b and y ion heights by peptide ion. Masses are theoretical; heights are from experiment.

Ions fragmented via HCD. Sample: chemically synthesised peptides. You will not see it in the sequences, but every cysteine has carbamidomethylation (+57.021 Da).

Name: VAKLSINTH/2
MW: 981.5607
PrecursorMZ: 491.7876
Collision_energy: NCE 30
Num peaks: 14
156.077 56 y1
171.113 22 b2
257.124 25 y2
299.208 10 b3
371.167 17 y3
406.735 96 y7(2+)
412.292 42 b4
442.253 52 y8(2+)
484.251 16 y4
571.283 79 y5
684.367 100 y6
812.462 35 y7
827.499 9 b8
883.500 12 y8

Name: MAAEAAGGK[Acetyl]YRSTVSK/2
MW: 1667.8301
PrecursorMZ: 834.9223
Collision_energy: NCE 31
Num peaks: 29
147.113 9 y1
203.085 35 b2
234.145 39 y2
274.122 44 b3
333.213 9 y3
403.165 23 b4
474.202 17 b5
521.293 3 y5
545.239 7 b6
562.807 6 y10(2+)
598.325 10 y11(2+)
633.844 26 y12(2+)
677.394 8 y6
698.365 22 y13(2+)
733.884 46 y14(2+)
769.402 17 y15(2+)
829.387 2 b9
840.457 17 y7
1010.563 8 y8
1067.584 28 y9
1124.606 100 y10
1148.552 6 b11
1195.643 82 y11
1266.680 50 y12
1336.631 6 b13
1395.723 13 y13
1435.700 16 b14
1466.760 15 y14
1522.732 7 b15

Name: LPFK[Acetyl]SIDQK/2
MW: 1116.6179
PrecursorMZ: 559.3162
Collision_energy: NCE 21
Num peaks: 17
147.113 6 y1
211.144 8 b2
275.171 50 y2
358.213 4 b3
390.198 5 y3
454.248 19 y7(2+)
502.774 100 y8(2+)
503.282 24 y4
528.318 9 b4
590.314 12 y5
615.350 3 b5
728.434 4 b6
760.420 7 y6
843.461 69 b7
907.488 20 y7
971.520 5 b8
1004.541 7 y8

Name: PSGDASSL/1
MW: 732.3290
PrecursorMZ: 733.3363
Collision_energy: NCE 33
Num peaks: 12
132.102 1 y1
185.092 21 b2
219.134 8 y2
242.114 13 b3
306.166 7 y3
357.140 100 b4
377.203 2 y4
428.178 49 b5
515.210 30 b6
549.251 2 y6
602.242 11 b7
636.284 6 y7

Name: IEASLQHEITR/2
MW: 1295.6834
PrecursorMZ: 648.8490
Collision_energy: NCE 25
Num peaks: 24
175.119 9 y1
243.134 41 b2
276.167 9 y2
314.171 13 b3
389.251 9 y3
392.209 2 y6(2+)
401.203 11 b4
448.751 4 y7(2+)
492.267 26 y8(2+)
514.287 2 b5
518.293 13 y4
527.786 100 y9(2+)
592.307 46 y10(2+)
642.346 7 b6
655.352 38 y5
779.405 6 b7
783.411 37 y6
896.495 18 y7
908.447 7 b8
983.527 20 y8
1021.531 5 b9
1054.564 42 y9
1122.579 4 b10
1183.607 7 y10

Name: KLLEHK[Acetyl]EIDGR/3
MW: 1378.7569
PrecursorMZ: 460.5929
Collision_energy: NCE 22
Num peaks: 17
232.140 35 y2
242.186 3 b2
311.190 9 b5(2+)
347.167 9 y3
355.270 2 b3
380.203 20 y6(2+)
396.242 16 b6(2+)
448.733 16 y7(2+)
484.313 2 b4
513.254 7 y8(2+)
517.306 8 b8(2+)
569.796 62 y9(2+)
574.819 42 b9(2+)
589.294 22 y5
621.372 13 b5
626.338 100 y10(2+)
759.400 8 y6

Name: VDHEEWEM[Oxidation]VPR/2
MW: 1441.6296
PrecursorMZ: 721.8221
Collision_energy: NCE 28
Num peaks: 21
175.119 3 y1
215.103 2 b2
272.172 26 y2
324.163 2 y5(2+)
352.162 32 b3
371.240 6 y3
463.188 3 b7(2+)
481.204 22 b4
518.276 8 y4
610.247 21 b5
614.774 100 y9(2+)
647.318 14 y5
672.288 29 y10(2+)
796.326 6 b6
833.397 20 y6
925.369 4 b7
962.440 24 y7
1072.404 4 b8
1091.483 21 y8
1171.472 6 b9
1228.542 2 y9

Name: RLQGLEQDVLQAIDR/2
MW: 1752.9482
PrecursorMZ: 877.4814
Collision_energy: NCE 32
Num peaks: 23
175.119 100 y1
270.192 4 b2
290.146 4 y2
398.251 4 b3
470.746 8 b8(2+)
474.267 8 y4
520.280 8 b9(2+)
676.370 8 b12(2+)
697.399 17 b6
715.410 8 y6
814.478 67 y7
825.458 8 b7
929.505 8 y8
940.485 75 b8
1039.553 21 b9
1057.564 17 y9
1152.637 12 b10
1186.606 8 y10
1280.696 8 b11
1351.733 8 b12
1356.712 8 y12
1579.844 29 b14
1597.854 8 y14

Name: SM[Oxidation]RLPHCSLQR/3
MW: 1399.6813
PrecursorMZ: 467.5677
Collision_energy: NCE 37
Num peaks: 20
175.119 33 y1
196.092 3 b3(2+)
252.634 5 b4(2+)
301.160 4 b5(2+)
303.178 10 y2
332.166 3 y5(2+)
369.689 7 b6(2+)
391.176 19 b3
400.695 12 y6(2+)
416.262 15 y3
449.222 13 y7(2+)
493.221 2 b8(2+)
503.294 60 y4
504.260 17 b4
583.814 5 y9(2+)
601.313 2 b5
663.324 100 y5
738.372 5 b6
800.383 17 y6
897.436 9 y7

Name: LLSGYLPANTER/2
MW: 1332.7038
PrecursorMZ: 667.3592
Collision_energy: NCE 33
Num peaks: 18
175.119 7 y1
227.175 22 b2
304.162 1 y2
314.207 4 b3
344.175 6 y6(2+)
371.229 2 b4
400.717 2 y7(2+)
405.209 2 y3
519.252 2 y4
534.292 9 b5
590.289 3 y5
647.376 1 b6
687.342 100 y6
800.426 24 y7
963.489 7 y8
1020.511 14 y9
1107.543 51 y10
1220.627 2 y11

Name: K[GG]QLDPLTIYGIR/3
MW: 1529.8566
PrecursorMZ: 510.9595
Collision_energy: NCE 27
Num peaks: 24
175.119 4 y1
254.648 4 y4(2+)
288.203 3 y2
300.161 3 b4(2+)
311.190 5 y5(2+)
345.224 37 y3
348.687 10 b5(2+)
361.713 4 y6(2+)
371.204 5 b2
405.229 3 b6(2+)
455.753 12 b7(2+)
466.782 2 y8(2+)
484.288 5 b3
508.288 100 y4
512.295 1 b8(2+)
599.315 44 b4
621.372 45 y5
696.367 38 b5
722.420 89 y6
809.452 25 b6
835.504 2 y7
910.499 21 b7
932.556 2 y8
1023.583 7 b8

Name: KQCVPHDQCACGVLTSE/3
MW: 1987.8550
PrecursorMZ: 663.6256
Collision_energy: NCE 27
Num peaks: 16
148.060 24 y1
235.092 56 y2
257.161 2 b2
336.140 22 y3
449.224 8 y4
516.260 9 b4
577.247 3 b9(2+)
612.766 4 b10(2+)
692.781 9 b11(2+)
721.292 46 b12(2+)
750.372 2 b6
770.826 100 b13(2+)
827.368 46 b14(2+)
865.398 3 b7
877.892 18 b15(2+)
921.408 3 b16(2+)

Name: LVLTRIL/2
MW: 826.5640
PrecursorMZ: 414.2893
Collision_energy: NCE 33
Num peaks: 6
213.160 12 b2
401.287 3 y3
502.335 24 y4
583.393 1 b5
615.419 100 y5
714.487 17 y6

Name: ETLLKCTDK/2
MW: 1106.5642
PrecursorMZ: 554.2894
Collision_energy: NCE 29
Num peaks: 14
147.113 50 y1
231.098 31 b2
262.140 21 y2
344.182 27 b3
363.187 6 y3
382.702 11 y6(2+)
439.244 74 y7(2+)
457.266 6 b4
489.768 64 y8(2+)
523.218 60 y4
651.313 89 y5
764.397 100 y6
877.481 55 y7
961.466 23 b8